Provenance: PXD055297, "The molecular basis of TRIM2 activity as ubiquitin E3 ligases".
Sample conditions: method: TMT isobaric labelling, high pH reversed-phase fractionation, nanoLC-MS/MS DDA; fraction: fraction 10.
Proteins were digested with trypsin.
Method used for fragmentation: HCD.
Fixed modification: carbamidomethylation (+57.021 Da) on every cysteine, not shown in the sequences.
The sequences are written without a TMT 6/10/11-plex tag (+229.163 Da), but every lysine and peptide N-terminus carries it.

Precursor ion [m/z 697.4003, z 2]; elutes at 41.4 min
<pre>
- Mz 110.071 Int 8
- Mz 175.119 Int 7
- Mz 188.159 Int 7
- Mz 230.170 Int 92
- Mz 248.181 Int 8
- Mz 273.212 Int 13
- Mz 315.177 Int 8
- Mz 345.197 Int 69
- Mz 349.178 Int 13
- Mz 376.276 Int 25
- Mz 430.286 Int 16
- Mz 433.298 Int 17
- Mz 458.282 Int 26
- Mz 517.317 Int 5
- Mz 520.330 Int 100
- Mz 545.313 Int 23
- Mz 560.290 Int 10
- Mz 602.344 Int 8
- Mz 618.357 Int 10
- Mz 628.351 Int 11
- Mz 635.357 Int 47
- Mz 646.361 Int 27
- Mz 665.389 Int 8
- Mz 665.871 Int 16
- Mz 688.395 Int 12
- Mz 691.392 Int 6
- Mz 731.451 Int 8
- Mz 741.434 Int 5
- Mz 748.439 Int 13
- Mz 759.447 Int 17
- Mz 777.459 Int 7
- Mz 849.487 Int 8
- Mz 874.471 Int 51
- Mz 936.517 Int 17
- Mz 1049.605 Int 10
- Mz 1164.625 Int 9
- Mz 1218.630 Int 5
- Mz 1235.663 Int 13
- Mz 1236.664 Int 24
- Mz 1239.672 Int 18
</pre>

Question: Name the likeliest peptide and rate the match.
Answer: DISTLN[Deamidated]SGK
Certainty: confident, 99%

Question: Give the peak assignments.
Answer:
376.276,y1
433.298,y2
520.330,y3
635.357,y4
748.439,y5
849.487,y6
936.517,y7
1049.605,y8
345.197,b1
458.282,b2
545.313,b3
646.361,b4
759.447,b5
874.471,b6
628.351,b4-H2O
741.434,b5-H2O
430.286,a2
517.317,a3
731.451,a5
688.395,prec-H2O^2
230.170,intact tag

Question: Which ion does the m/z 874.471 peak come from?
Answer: mz=874.471; ion=b6; description=the first 6 residues (DISTLN), charge 1+

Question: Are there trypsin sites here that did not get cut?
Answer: No missed sites.

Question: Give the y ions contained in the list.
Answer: y1, y2, y3, y4, y5, y6, y7 and y8.

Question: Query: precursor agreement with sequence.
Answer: Calculated m/z: 697.4006; error: -0.4 ppm.